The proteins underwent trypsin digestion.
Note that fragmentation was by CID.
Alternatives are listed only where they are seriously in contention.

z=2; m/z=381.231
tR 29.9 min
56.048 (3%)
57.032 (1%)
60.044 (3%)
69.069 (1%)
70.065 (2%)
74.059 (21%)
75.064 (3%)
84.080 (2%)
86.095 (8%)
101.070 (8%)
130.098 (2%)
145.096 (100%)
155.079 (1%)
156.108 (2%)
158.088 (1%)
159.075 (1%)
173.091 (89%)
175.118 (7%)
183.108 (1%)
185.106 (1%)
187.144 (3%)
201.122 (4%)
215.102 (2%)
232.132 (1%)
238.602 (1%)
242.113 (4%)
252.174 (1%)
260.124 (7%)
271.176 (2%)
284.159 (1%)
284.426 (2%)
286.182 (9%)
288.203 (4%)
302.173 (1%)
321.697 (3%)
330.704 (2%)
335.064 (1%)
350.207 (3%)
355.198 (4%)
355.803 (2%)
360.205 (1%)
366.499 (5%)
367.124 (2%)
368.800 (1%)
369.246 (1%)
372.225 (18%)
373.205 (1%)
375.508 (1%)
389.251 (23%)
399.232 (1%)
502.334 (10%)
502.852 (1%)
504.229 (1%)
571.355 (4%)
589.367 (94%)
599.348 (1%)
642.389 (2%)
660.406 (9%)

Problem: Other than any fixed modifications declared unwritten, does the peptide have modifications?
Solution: The answer is no.

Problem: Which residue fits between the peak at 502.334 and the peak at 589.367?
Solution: Gap 87.033: serine (S), residue mass 87.032.

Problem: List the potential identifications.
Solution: TASITLR 99%

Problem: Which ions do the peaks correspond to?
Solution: {"60.044": "Imm-S", "74.059": "a1", "75.064": "a1 isotope", "86.095": "Imm-L/I", "145.096": "a2", "155.079": "b2-H2O", "159.075": "int. AS", "173.091": "b2", "175.118": "y1", "201.122": "int. SI", "232.132": "a3", "242.113": "b3-H2O", "260.124": "b3", "271.176": "y2-NH3", "284.159": "int. SIT-H2O", "286.182": "y5-H2O(2+)", "288.203": "y2", "302.173": "int. SIT", "321.697": "y6-H2O(2+)", "330.704": "y6(2+)", "355.198": "b4-H2O", "372.225": "precursor-H2O(2+)", "373.205": "b4", "389.251": "y3", "502.334": "y4", "571.355": "y5-H2O", "589.367": "y5", "642.389": "y6-H2O", "660.406": "y6"}

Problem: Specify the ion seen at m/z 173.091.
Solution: At m/z 173.091 the ion is b2, which denotes the first 2 residues (TA), charge 1+.

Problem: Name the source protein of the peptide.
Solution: ABC transporter substrate-binding protein (oppA, I3R270), residues 120 to 126.